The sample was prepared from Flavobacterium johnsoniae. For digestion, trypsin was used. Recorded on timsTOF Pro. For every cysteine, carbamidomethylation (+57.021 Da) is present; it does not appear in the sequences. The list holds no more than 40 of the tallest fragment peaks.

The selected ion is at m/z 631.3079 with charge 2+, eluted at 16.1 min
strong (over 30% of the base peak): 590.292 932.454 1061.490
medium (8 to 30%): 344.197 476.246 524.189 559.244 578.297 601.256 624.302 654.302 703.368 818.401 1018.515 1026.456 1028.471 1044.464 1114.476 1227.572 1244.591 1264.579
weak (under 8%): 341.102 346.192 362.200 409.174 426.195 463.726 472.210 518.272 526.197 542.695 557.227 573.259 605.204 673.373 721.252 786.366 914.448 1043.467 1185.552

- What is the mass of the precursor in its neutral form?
  Applying (m/z − 1.00728) × 2 yields 1260.601 Da.

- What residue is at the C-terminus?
  Lysine, i.e. K.

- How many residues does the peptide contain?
  It has 11 residues.

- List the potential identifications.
    SIENDINNQSK [high, 99%]

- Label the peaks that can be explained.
  y9 (1061.490), y5 (590.292), y8 (932.454), y6 (703.368), y7 (818.401), y4 (476.246), b9 (1028.471), y9-17 (1044.464), b5 (559.244), y3-18 (344.197), b6-18 (654.302), y8-18 (914.448), y5-17 (573.259), b7 (786.366), y9-18 (1043.467), y3 (362.200), b4-18 (426.195)

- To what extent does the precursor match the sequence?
  The calculated m/z equals 631.3046; accordingly, the error equals +5.3 ppm.